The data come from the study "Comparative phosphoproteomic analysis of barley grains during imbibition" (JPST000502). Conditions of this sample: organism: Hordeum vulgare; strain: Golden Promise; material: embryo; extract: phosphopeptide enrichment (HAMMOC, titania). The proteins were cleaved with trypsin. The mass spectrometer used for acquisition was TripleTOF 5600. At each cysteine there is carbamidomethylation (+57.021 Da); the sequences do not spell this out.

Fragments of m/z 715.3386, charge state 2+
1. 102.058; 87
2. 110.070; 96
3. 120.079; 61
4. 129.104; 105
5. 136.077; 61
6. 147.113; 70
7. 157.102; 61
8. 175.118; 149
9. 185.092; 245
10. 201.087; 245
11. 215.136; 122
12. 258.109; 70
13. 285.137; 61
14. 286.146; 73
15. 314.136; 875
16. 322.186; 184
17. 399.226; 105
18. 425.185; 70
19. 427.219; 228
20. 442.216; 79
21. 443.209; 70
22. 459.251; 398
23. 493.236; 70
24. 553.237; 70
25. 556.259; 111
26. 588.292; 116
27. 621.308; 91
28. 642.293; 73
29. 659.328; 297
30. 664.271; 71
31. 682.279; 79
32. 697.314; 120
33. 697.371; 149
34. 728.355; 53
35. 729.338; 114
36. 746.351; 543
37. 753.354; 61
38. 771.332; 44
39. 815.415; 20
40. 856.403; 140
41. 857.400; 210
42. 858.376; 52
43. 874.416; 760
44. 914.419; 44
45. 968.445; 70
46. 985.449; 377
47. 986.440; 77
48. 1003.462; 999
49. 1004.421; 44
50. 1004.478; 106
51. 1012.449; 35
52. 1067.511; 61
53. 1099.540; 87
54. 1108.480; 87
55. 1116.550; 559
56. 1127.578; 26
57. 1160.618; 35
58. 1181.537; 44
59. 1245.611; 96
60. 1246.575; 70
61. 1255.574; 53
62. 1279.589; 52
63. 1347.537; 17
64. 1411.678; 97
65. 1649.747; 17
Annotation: y8 1003.46, b3 314.14, y7 874.42, y9 1116.55, y6 746.35, y3 459.25, y8-18 985.45, y5 659.33, b2 185.09, internal AE 201.09, b4 427.22, y7-17 857.40, y2 322.19, y1 175.12, y7-18 856.40, y4 588.29, y6-17 729.34, b5 556.26, a4 399.23, Imm-H 110.07, b10 1108.48, y3-17 442.22, y8-17 986.44, y5-17 642.29, internal EQ 258.11, y8-18(2+) 493.24, Imm-F 120.08, internal HF 285.14, b7-18 753.35, y6-18 728.36, b11 1255.57
Assignment: [Acetyl]-AAELEQSAEHFR, probability 99%
Mods: acetylation on the N-terminus
Precursor mass error: -0.5 ppm
Explained intensity: 76%
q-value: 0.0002
Order taken from the database: A1-A2